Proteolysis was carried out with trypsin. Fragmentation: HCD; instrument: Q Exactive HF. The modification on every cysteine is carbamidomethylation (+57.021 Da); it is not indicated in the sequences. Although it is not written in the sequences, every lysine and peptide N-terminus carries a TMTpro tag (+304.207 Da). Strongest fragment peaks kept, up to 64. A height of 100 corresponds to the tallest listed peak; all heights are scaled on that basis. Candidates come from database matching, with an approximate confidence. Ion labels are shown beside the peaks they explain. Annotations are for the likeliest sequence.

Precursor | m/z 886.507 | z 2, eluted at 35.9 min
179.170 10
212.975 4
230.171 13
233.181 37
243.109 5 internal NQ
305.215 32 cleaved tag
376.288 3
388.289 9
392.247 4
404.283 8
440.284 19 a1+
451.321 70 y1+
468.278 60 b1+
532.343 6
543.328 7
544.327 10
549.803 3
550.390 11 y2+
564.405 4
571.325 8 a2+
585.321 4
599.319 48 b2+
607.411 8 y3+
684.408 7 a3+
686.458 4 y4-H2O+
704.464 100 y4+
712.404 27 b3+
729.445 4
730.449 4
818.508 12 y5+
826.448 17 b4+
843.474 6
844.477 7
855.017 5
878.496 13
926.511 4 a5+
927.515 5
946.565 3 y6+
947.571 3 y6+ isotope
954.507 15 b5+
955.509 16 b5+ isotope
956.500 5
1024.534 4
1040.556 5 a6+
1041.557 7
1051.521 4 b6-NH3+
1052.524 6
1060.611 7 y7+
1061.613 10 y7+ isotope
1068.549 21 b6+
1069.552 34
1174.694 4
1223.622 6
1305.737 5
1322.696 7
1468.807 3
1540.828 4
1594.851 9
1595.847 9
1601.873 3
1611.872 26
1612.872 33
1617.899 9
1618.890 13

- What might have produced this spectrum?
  {"YMINQNPGVK": 0.99}

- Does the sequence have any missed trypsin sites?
  It has none.